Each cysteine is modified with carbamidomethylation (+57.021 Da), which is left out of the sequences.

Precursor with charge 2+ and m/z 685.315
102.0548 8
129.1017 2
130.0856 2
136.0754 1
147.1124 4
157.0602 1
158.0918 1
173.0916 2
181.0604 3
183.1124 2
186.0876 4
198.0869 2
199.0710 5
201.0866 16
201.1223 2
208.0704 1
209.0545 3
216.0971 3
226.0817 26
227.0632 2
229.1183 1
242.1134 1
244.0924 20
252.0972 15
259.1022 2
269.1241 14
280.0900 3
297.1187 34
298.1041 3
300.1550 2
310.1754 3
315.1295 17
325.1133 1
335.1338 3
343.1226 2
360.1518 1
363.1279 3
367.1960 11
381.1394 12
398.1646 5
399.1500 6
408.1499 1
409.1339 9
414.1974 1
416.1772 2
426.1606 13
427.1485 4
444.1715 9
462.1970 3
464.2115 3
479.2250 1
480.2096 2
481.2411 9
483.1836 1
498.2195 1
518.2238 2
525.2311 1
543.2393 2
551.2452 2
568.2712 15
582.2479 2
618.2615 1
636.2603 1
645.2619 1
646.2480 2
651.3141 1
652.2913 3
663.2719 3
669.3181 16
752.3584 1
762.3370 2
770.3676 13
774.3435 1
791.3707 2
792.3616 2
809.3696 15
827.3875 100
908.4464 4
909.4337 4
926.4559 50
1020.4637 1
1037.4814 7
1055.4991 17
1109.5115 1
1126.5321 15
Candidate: ENAEVGTTSNGYK (prob. 0.99)
PTMs: none
Calculated mass: 1368.6157 Da
Matched intensity: 81%
Backbone bonds with an ion: 11 of 12
Observed mass: 1368.615 Da
Order not fixed by the main ion series: E1-N2
Explained peaks:
y1 +K	147.1124
y2 +Y	310.1754
y3 +G	367.1960
y4 +N	481.2411
y5 +S	568.2712
y6 +T	669.3181
y7 +T	770.3676
y8 +G	827.3875
y8(2+)	414.1974
y9 +V	926.4559
y10 +E	1055.4991
y11 +A	1126.5321
b2 +EN	244.0924
b3 +A	315.1295
b4 +E	444.1715
b5 +V	543.2393
y1-18	129.1017
y1-17	130.0856
y4-17	464.2115
y5-17	551.2452
y6-18	651.3141
y6-17	652.2913
y7-18	752.3584
y8-18	809.3696
y9-18	908.4464
y9-17	909.4337
y10-18	1037.4814
y11-17	1109.5115
b2-18	226.0817
b2-17	227.0632
b3-18	297.1187
b3-17	298.1041
b4-18	426.1606
b4-17	427.1485
b5-18	525.2311
b6-18	582.2479
a1	102.0548
a2	216.0971
a4	416.1772
internal NA-28	158.0918
internal AE-28	173.0916
internal NA	186.0876
internal AE	201.0866
internal EV-28	201.1223
internal EV	229.1183
internal SNG	259.1022
internal AEV	300.1550
internal NGY	335.1338
internal TSNG	360.1518
Imm-Y	136.0754

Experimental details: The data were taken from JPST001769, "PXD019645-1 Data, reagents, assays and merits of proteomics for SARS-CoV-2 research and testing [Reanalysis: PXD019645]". Cell line proteomes, likely fractionated for deep coverage and in part stable isotope labelled; LC-MS/MS on Orbitrap Fusion Lumos; reprocessed with MaxQuant. Digested with trypsin. These spectra were measured on Orbitrap Fusion Lumos.